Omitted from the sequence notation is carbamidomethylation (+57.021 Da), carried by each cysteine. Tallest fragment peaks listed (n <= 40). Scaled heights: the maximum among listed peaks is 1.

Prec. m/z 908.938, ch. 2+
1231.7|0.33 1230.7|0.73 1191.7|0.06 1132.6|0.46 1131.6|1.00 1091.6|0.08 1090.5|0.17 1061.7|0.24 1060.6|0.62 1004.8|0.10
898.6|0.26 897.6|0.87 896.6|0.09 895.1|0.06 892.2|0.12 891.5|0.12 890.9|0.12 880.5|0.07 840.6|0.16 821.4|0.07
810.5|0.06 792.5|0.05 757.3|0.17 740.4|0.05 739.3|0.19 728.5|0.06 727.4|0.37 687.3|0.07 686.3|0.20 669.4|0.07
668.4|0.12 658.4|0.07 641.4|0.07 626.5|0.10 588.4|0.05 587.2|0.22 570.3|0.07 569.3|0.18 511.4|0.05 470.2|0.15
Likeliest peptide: EDQDVVAYGITDLENK(+8.01) 0.99
Monoisotopic mass: 1815.8618 Da
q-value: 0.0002
Protein: Pyridine nucleotide-disulfide oxidoreductase (NWMN_0557, A0A0H3KB76)
Neutral mass: 1815.861 Da
Order not fixed by the main ion series: E1-V5, L13-K16
Fragment assignments:
| m/z | ion |
|---|---|
| 511.4 | y4+ |
| 626.5 | y5+ +D |
| 727.4 | y6+ +T |
| 840.6 | y7+ +I |
| 897.6 | y8+ +G |
| 1060.6 | y9+ +Y |
| 1131.6 | y10+ +A |
| 1230.7 | y11+ +V |
| 587.2 | b5+ |
| 686.3 | b6+ +V |
| 757.3 | b7+ +A |
| 1090.5 | b10+ +YGI |
| 1191.7 | b11+ +T |
| 880.5 | y8-NH3+ |
| 470.2 | b4-H2O+ |
| 569.3 | b5-H2O+ |
| 668.4 | b6-H2O+ |
| 739.3 | b7-H2O+ |
| 658.4 | a6+ |
| 588.4 | b5+ 13C |
| 687.3 | b6+ 13C |
| 728.5 | y6+ 13C |
| 898.6 | y8+ 13C |
| 1061.7 | y9+ 13C |
| 1091.6 | b10+ 13C |
| 1132.6 | y10+ 13C |
| 1231.7 | y11+ 13C |

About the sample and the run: Taxonomy: Staphylococcus aureus subsp. aureus str. Newman. The proteins were cleaved with trypsin. Fragment m/z values are accurate only to about 0.5.